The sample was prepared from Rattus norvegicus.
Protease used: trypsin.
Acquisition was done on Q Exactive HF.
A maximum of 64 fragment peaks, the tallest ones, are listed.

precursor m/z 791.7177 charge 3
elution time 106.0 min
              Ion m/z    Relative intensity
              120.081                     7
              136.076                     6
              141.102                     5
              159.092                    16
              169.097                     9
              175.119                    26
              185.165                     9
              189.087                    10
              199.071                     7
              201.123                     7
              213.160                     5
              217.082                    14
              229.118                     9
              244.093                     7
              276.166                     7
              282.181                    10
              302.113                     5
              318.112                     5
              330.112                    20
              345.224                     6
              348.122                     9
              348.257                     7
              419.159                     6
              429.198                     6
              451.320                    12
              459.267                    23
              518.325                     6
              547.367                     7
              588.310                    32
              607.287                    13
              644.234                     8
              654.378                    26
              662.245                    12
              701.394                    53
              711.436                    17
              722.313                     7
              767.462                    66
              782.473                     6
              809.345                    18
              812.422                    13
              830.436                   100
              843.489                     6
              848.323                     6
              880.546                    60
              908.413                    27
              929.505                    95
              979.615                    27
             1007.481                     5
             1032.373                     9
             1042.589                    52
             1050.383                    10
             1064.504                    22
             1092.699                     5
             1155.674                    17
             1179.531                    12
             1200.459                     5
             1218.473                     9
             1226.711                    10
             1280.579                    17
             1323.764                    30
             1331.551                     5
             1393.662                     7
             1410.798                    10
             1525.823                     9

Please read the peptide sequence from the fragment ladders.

The precursor is at m/z 791.7177, its charge is 3+, and its neutral mass is 2372.131 Da.

Take water plus a proton (19.018) as the start and read the y series from the C-terminus:
y1 175.119: +156.101 = R
y3 345.224: +170.105 = a gap that may be A + V, or G + L/I (this step gives no order)
y4 459.267: +114.043 = N
y5 588.310: +129.043 = E
y6 701.394: +113.084 = L/I
y7 830.436: +129.042 = E
y8 929.505: +99.069 = V
y9 1042.589: +113.084 = L/I
y10 1155.674: +113.085 = L/I
y11 1226.711: +71.037 = A
y12 1323.764: +97.053 = P
y13 1410.798: +87.034 = S
y14 1525.823: +115.025 = D
From the last y ion to the intact peptide (MH+): 847.32 = an unassigned stretch

The b ladder begins at 1.007 (a proton) and is read from the N-terminus:
b2 217.082: +216.075 = a gap that may be D + T, or E + S (this step gives no order)
b3 348.122: +131.040 = M
b4 419.159: +71.037 = A
b(n) 662.245: +243.086 = a gap that may be D + Q, or E + N, or G + W (this step gives no order)
b(n) 848.323: +186.078 = W
b(n) 1050.383: +202.060 = a gap that may be A + M, or D + S (this step gives no order)
b(n) 1218.473: +168.090 = a gap that may be A + P (this step gives no order)
b(n) 1331.551: +113.078 = L/I

Partial sequence: [216.075]MA[243.086]WDSPALLVELEN[170.105]R. Read L as L or I.

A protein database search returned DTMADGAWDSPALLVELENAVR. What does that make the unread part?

216.075 Da is DT, whose residues add up to 216.075.
243.086 Da is DGA, whose residues add up to 243.086.
170.105 Da is AV, whose residues add up to 170.106.
The peptide's calculated mass is 2372.132 Da.

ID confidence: 99%
Ion assignments: y1+ +R = 175.12, y3+ +AV = 345.22, y4+ +N = 459.27, y5+ +E = 588.31, y6+ +L = 701.39, y7+ +E = 830.44, y8+ +V = 929.51, y9+ +L = 1042.59, y10+ +L = 1155.67, y11+ +A = 1226.71, y12+ +P = 1323.76, y13+ +S = 1410.80, y14+ +D = 1525.82, b2+ +DT = 217.08, b3+ +M = 348.12, b4+ +A = 419.16, b7+ +DGA = 662.25, b8+ +W = 848.32, b10+ +DS = 1050.38, b12+ +PA = 1218.47, b13+ +L = 1331.55, y7-H2O+ = 812.42, b2-H2O+ = 199.07, b3-H2O+ = 330.11, b7-H2O+ = 644.23, b10-H2O+ = 1032.37, b12-H2O+ = 1200.46, a2+ = 189.09, internal PA-CO = 141.10, internal PA = 169.10, internal LV-CO = 185.17, internal VE-CO = 201.12, internal LV = 213.16, internal VE = 229.12, internal EN = 244.09, internal PAL = 282.18, internal WD = 302.11, internal MAD = 318.11, W immonium = 159.09